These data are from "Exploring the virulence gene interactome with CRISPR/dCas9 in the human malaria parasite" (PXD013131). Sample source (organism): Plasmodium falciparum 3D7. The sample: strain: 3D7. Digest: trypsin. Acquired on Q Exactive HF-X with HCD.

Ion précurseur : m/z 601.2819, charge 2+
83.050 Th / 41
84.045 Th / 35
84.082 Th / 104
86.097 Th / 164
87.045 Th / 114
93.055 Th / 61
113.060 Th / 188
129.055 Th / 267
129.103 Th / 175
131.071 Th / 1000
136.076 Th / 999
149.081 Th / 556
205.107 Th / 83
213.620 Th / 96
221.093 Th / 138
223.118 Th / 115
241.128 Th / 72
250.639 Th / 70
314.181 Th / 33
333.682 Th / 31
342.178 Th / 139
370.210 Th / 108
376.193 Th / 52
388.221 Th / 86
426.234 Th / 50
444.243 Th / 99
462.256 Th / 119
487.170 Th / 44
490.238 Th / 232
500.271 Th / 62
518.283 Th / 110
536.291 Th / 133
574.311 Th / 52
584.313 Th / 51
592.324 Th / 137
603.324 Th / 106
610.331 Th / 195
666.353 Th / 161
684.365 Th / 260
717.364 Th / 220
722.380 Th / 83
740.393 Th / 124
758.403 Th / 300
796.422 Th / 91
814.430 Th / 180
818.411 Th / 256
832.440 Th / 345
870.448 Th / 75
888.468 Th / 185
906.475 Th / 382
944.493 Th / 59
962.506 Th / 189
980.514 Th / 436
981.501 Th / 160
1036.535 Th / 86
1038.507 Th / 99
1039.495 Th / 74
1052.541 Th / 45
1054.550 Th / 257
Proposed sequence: YGYTNINNSR
Confidence: very strong
Close rivals: none
Molecular formula: C51H76N16O18
Monoisotopic mass: 1200.5523 Da
Mass error: -2.6 ppm
Share of listed intensity explained: 24%
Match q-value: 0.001
Protein match: Derlin (PF3D7_1032500, Q8IJ82)
Position in protein: 231-240
Neutral mass: 1200.549 Da
Annotated peaks: {"86.097": "immonium L/I", "136.076": "immonium Y", "221.093": "b2", "342.178": "internal-NIN", "376.193": "y3", "490.238": "y4", "603.324": "y5", "717.364": "y6", "818.411": "y7", "1038.507": "y9"}